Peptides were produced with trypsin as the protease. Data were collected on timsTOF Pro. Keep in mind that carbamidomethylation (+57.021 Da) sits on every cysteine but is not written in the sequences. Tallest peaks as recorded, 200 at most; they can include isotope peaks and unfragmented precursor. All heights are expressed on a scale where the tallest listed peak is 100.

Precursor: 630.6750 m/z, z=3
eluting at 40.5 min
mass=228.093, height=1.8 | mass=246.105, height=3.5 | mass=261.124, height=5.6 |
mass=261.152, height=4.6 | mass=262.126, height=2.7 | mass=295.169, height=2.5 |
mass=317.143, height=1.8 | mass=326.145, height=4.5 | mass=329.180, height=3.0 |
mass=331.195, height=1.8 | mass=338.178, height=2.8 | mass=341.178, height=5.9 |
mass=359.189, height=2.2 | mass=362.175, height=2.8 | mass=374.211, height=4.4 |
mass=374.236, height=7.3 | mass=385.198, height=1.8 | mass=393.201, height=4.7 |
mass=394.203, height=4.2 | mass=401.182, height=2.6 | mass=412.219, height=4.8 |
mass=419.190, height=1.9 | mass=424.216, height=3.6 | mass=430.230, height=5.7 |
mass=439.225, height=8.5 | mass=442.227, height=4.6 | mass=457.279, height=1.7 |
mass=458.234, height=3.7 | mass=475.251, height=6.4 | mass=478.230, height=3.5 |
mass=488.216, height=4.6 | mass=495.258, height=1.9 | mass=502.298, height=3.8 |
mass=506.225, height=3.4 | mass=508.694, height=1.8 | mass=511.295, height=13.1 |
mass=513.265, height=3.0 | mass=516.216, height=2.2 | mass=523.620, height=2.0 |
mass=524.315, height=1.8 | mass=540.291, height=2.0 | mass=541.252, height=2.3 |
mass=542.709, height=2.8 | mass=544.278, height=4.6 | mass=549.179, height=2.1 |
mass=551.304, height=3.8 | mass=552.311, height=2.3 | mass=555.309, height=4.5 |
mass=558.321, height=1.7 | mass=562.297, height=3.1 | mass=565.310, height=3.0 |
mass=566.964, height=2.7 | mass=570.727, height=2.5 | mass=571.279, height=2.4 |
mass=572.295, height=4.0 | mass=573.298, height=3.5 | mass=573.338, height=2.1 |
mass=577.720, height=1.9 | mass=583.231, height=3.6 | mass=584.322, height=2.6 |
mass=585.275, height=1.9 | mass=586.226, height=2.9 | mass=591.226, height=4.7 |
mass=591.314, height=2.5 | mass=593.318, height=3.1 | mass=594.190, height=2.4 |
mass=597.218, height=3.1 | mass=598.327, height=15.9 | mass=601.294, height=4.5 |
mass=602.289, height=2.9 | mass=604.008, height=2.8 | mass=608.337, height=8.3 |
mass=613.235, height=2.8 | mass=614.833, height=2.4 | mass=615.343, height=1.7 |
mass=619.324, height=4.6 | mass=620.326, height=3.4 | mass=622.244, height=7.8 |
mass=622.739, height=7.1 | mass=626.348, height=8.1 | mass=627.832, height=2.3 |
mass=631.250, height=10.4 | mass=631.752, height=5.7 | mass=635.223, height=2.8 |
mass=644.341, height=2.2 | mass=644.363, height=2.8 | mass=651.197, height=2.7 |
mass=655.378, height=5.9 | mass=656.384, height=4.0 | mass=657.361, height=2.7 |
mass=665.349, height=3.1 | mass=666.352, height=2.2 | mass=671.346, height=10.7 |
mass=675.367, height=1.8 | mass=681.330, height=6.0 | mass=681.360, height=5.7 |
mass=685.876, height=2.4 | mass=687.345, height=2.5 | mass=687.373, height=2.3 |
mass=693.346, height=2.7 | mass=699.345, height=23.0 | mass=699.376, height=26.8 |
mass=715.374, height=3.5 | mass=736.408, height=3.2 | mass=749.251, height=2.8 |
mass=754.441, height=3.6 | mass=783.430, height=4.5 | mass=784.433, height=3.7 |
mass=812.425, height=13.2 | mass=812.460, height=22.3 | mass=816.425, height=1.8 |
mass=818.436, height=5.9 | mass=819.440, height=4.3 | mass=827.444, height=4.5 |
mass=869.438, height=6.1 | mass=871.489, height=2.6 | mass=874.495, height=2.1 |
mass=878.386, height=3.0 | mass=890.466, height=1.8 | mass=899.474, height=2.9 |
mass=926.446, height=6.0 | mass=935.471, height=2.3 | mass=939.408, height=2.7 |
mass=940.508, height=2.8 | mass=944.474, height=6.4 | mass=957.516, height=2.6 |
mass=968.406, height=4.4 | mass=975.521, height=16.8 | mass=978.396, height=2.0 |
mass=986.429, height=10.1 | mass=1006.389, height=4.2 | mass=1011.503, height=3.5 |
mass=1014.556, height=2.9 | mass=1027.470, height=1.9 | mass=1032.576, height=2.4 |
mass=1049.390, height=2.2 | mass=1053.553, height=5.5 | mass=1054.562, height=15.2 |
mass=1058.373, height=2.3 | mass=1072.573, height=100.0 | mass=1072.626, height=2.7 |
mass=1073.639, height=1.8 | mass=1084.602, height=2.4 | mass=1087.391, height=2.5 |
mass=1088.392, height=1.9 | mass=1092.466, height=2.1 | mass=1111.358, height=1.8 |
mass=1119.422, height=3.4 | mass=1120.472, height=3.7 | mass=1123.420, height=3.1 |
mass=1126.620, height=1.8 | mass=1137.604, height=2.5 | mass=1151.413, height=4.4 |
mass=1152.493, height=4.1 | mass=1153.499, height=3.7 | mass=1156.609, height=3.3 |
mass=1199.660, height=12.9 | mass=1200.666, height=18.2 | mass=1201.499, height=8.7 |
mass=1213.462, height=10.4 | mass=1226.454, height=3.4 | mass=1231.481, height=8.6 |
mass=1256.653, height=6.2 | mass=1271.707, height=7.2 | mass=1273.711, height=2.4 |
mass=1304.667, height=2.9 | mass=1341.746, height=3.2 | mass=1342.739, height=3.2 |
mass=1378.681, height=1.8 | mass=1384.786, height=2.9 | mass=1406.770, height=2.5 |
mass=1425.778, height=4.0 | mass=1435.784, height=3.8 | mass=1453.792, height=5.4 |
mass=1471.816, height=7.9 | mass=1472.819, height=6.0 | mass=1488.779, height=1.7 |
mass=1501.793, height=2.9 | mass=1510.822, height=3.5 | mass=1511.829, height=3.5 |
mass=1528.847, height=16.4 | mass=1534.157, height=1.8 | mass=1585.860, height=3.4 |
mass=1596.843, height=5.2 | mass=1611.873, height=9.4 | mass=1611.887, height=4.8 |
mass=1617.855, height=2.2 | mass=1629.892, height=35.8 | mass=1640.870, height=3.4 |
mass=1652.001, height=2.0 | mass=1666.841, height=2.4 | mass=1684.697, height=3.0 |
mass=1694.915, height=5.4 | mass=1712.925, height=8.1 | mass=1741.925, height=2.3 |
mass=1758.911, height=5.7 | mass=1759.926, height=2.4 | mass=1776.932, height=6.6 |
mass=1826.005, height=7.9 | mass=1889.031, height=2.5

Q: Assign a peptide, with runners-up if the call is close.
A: LM(+15.99)TGSIAKPYLTSHIGGK (99%)

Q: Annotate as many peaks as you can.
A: 261.15 -> y3; 374.24 -> y4; 511.30 -> y5; 598.33 -> y6; 699.38 -> y7; 812.46 -> y8; 975.52 -> y9; 1072.57 -> y10; 1200.67 -> y11; 1271.71 -> y12; 1384.79 -> y13; 1471.82 -> y14; 736.41 -> y14 2+; 1528.85 -> y15; 1629.89 -> y16; 1776.93 -> y17; 261.12 -> b2; 362.18 -> b3; 419.19 -> b4; 506.23 -> b5; 818.44 -> b8; 681.36 -> y7-H2O; 957.52 -> y9-H2O; 1054.56 -> y10-H2O; 627.83 -> y12-NH3 2+; 1453.79 -> y14-H2O; 1510.82 -> y15-H2O; 1611.89 -> y16-H2O; 1712.93 -> y17-CH4SO; 1758.91 -> y17-H2O; 401.18 -> b4-H2O; 442.23 -> b5-CH4SO; 488.22 -> b5-H2O; 555.31 -> b6-CH4SO; 601.29 -> b6-H2O; 626.35 -> b7-CH4SO; 754.44 -> b8-CH4SO; 1014.56 -> b10-CH4SO; 1611.87 -> b15-H2O; 478.23 -> a5; 246.11 -> int TGS; 326.15 -> int TSH; 329.18 -> int GSIA; 338.18 -> int SHI; 359.19 -> int TGSI; 439.23 -> int LTSH; 475.25 -> int PYLT; 502.30 -> int KPYL; 699.35 -> int PYLTSH; 819.44 -> b8 iso1; 1472.82 -> y14 iso1; 1511.83 -> y15-H2O iso1; 1759.93 -> y17-H2O iso1